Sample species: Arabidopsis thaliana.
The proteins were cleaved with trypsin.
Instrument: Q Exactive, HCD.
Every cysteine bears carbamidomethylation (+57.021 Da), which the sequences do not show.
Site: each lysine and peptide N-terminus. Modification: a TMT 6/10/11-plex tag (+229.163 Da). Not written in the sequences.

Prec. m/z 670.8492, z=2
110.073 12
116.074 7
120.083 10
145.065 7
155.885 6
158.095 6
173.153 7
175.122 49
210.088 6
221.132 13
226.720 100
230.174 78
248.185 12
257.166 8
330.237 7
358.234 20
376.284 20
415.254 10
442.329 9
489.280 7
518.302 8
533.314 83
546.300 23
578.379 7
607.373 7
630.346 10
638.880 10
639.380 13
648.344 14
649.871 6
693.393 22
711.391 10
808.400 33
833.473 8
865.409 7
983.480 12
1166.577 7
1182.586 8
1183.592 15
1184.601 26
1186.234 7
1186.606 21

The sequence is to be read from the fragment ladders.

Precursor neutral mass is 1339.684 Da (m/z 670.8492, charge state 2+).

The y series goes from the C-terminus, and its starting value is water plus a proton (19.018):
y1 175.122: +156.104 = R
y? 533.314: +358.192 = residues not identified by this step
y? 648.344: +115.030 = maybe D
y? 983.480: +335.136 = residues not identified by this step
MH+ exceeds the last y ion by 357.21, corresponding to Q with the terminal +229.16

Start at 1.007 (a proton) and follow the b series from the N-terminus:
b1 358.234: +357.227 = Q with the terminal +229.16
b2 415.254: +57.020 = G
b3 546.300: +131.046 = M
b5 808.400: +262.100 = maybe D + F, or M + M; order not shown
b6 865.409: +57.009 = G
b? 1166.577: +301.168 = residues not identified by this step
From the final b ion to the whole peptide (MH+ minus water): 156.10 = R

Joining the ladders at b 546.300 and y 648.344: 147.05 = F

From these steps alone: QGMF(115.030 Da)G(301.168 Da)R.

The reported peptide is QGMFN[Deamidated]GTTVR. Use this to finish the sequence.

N[Deamidated] accounts for the 115.030 gap (calc. 115.027).
TTV accounts for the 301.168 gap (calc. 301.164).
Calculated mass 1339.676 Da; observed 1339.684 Da.

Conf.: good
What each peak is: 120.083: immonium F, 158.095: y(1)-NH3, 175.122: y(1), 230.174: tag ion, 257.166: y(2)-NH3, 330.237: a(1), 358.234: b(1), 415.254: b(2), 518.302: a(3), 533.314: y(5), 546.300: b(3), 648.344: y(6), 808.400: b(5), 865.409: b(6), 983.480: y(9), 1166.577: b(9)